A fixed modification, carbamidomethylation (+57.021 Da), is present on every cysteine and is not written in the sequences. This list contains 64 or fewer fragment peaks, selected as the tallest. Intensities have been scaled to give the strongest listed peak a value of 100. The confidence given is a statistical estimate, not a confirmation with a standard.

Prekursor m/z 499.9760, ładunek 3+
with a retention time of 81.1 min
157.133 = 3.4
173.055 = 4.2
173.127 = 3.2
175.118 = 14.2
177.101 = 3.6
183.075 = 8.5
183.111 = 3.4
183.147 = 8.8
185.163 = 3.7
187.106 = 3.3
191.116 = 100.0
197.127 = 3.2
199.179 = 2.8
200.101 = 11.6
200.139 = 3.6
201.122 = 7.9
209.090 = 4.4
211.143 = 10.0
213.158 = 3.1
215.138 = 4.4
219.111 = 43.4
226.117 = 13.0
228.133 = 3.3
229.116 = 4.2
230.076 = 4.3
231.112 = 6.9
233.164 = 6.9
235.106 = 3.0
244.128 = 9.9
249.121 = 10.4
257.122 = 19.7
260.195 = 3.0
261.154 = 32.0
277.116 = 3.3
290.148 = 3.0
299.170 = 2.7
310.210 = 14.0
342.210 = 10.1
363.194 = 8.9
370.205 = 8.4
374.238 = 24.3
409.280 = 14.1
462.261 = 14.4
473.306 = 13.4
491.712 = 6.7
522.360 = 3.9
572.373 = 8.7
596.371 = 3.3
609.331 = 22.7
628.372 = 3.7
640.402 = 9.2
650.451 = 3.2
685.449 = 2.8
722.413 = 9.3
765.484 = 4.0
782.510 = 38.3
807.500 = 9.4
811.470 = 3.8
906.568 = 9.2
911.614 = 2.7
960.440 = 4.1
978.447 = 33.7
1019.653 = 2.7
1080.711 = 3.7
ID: AFAQGLKPIVVLNK
Estimated confidence: low, 50%
Alternatives: AFAQGLKPIVVINK, low, 50%
Neutral mass: 1496.906 Da
Fragment ions, assuming the first: 191.116 [a2+] | 219.111 [b2+] | 782.510 [y7+] | 261.154 [y2+] | 374.238 [y3+] | 257.122 [AQG internal] | 409.280 [PIVV internal] | 310.210 [PIV internal] | 473.306 [y4+] | 200.101 [AQ internal] | 211.143 [PI internal] | 244.128 [y2-NH3+] | 640.402 [y12++] | 183.147 [PI-CO internal] | 572.373 [y5+] | 370.205 [AQGL internal] | 765.484 [y7-NH3+] | 522.360 [PIVVL internal] | 1080.711 [y10+] | 185.163 [IV-CO internal] | 200.139 [LN-CO internal] | 228.133 [LN internal] | 596.371 [y11-NH3++] | 213.158 [IV internal] | 290.148 [b3+] | 685.449 [y6+] | 299.170 [QGL internal]

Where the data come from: The peptides come from proteins digested with trypsin. Instrument for these spectra: Q Exactive.